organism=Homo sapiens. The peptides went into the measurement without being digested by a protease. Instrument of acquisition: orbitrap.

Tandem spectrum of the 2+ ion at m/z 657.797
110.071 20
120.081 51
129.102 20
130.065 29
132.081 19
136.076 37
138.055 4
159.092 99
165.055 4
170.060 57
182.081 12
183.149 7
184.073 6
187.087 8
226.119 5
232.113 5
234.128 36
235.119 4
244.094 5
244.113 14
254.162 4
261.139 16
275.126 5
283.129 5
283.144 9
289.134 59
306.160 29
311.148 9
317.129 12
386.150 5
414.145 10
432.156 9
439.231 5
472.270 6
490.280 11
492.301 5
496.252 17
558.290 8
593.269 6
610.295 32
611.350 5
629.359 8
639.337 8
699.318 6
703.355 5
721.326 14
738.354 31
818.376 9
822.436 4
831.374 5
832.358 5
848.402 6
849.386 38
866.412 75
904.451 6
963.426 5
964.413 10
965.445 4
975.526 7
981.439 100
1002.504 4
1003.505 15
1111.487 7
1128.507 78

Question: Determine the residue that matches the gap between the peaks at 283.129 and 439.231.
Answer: Peak-to-peak difference 156.102; matches arginine (R), residue mass 156.101.

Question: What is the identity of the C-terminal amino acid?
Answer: The residue is tyrosine (Y).

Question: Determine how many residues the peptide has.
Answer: Residue count: 10.

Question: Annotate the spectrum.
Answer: 182.08 y1 +Y, 283.13 y2 +T, 439.23 y3 +R, 496.25 y4 +G, 610.30 y5 +N, 738.35 y6 +Q, 866.41 y7 +Q, 981.44 y8 +D, 1128.51 y9 +F, 593.27 y5-NH3, 721.33 y6-NH3, 848.40 y7-H2O, 849.39 y7-NH3, 963.43 y8-H2O, 964.41 y8-NH3, 1111.49 y9-NH3, 306.16 a2, 244.09 int. DQ, 120.08 imm(F), 136.08 imm(Y), 159.09 imm(W)

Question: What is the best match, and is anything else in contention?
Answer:
* WFDQQNGRTY (confidence 99%)

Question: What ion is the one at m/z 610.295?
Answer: It is y5 at m/z 610.295: the last 5 residues (NGRTY), charge 1+.

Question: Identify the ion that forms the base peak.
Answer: The ion y8 gives the peak at m/z 981.439; it corresponds to the last 8 residues (DQQNGRTY), charge 1+.

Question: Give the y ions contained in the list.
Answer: y1, y2, y3, y4, y5, y6, y7, y8 and y9.